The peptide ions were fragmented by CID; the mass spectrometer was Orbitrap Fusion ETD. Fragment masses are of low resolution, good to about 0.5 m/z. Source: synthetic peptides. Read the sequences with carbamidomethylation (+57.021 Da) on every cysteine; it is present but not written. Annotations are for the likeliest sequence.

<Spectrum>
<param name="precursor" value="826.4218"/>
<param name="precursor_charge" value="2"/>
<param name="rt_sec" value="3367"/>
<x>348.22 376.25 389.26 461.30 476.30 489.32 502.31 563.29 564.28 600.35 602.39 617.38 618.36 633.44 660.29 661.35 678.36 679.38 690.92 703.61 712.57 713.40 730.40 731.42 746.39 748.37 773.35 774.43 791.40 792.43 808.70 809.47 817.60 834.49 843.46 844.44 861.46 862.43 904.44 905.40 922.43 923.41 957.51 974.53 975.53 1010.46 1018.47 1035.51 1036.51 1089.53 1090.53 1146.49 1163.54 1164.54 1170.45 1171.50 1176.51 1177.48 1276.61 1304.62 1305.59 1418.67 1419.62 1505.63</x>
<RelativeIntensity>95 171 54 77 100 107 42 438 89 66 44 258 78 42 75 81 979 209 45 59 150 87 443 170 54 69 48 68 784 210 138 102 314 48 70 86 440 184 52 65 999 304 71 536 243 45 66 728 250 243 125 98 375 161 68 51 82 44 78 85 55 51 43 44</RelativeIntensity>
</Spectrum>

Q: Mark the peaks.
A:
476.30 y4
563.29 y5
678.36 y6
791.40 y7
922.43 y8
1035.51 y9
1163.54 y10
1276.61 y11
712.57 y12^2
376.25 b3
489.32 b4
617.38 b5
730.40 b6
861.46 b7
974.53 b8
1089.53 b9
1176.51 b10
1304.62 b11
1418.67 b12
1505.63 b13
660.29 y6-H2O
661.35 y6-NH3
773.35 y7-H2O
774.43 y7-NH3
904.44 y8-H2O
905.40 y8-NH3
1018.47 y9-NH3
1146.49 y10-NH3
600.35 b5-NH3
843.46 b7-H2O
844.44 b7-NH3
957.51 b8-NH3
461.30 a4
348.22 y3 or a3
817.60 precursor-H2O^2
564.28 y5 iso1
618.36 b5 iso1
679.38 y6 iso1
731.42 b6 iso1
792.43 y7 iso1
862.43 b7 iso1
923.41 y8 iso1
975.53 b8 iso1
1036.51 y9 iso1
1090.53 b9 iso1
1164.54 y10 iso1
1177.48 b10 iso1
1305.59 b11 iso1
1419.62 b12 iso1

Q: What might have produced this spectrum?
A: LDFLQLMIDSQNSK [very high, 99%]

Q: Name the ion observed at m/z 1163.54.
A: It is y10 at m/z 1163.54: the last 10 residues (QLMIDSQNSK), charge 1+.

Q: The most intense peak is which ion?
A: The annotation at m/z 922.43 is y8, which stands for the last 8 residues (MIDSQNSK), charge 1+.

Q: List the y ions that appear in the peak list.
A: y4, y5, y6, y7, y8, y9, y10, y11 and y12.